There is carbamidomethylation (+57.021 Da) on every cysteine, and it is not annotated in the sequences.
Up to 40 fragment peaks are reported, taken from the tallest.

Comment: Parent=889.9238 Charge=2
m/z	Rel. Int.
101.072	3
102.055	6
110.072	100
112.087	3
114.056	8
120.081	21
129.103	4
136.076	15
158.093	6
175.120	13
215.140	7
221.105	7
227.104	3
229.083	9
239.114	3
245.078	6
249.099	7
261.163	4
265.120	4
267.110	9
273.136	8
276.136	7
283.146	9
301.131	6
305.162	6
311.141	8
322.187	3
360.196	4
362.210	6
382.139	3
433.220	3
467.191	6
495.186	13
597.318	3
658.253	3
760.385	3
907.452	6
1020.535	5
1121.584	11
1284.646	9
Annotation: H immonium at 110.072, F immonium at 120.081, Y immonium at 136.076, y1 at 175.120, b4 at 495.186, y8 at 1121.584, int. FY-CO at 283.146, int. EH at 267.110, b2 at 229.083, y9 at 1284.646, int. FY at 311.141, b1 at 114.056, int. HY-CO at 273.136, int. FQ at 276.136, int. EH-H2O at 249.099, int. TL at 215.140, y1-NH3 at 158.093, int. HY at 301.131, int. DE at 245.078, y6 at 907.452, a4 at 467.191, y2-NH3 at 305.162, int. TLF at 362.210, E immonium at 102.055, y7 at 1020.535, int. LF at 261.163, int. YT at 265.120, R-NH3 immonium at 112.087, y2 at 322.187, int. DEH at 382.139, b5 at 658.253, int. EH-CO at 239.114, y3-NH3 at 433.220, y4 at 597.318, y5 at 760.385, Q immonium at 101.072
Putative peptide: (+42.01)-ADEHYTLFYFQFR
Estimated probability: 0.99
Alternative assignments: n/a
Elemental formula: C86H111N19O23
Precursor mass error: +12.9 ppm
Matched intensity: 95%
Backbone bonds with an ion: 10 of 12
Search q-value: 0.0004
Protein match: glutathione transferase (CSKR_106968, O97096)
Position in protein: 2-14
Protein's organism: Clonorchis sinensis

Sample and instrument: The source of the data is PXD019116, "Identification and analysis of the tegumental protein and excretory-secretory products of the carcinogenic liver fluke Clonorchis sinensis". Species listed for the study: Rattus norvegicus and Clonorchis sinensis. Experimental condition: time: adult stage. Proteins were subjected to digestion with trypsin. The instrument used was LTQ Orbitrap Elite.